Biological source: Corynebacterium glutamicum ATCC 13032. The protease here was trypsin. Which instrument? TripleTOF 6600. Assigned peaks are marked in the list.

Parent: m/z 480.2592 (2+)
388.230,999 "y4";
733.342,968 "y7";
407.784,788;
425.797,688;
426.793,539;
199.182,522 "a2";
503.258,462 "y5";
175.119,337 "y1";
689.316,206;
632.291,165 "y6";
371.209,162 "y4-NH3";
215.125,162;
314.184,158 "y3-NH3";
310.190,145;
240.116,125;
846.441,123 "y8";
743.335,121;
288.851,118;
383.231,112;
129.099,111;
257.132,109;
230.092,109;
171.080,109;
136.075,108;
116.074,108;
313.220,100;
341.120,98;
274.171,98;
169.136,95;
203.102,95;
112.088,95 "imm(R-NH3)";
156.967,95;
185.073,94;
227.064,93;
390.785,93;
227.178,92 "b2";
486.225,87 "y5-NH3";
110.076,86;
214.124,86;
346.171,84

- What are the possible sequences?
  LITEDGGVR
P(correct): 99%

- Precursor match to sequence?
  The m/z calculates to 480.2615, so the error is -4.7 ppm.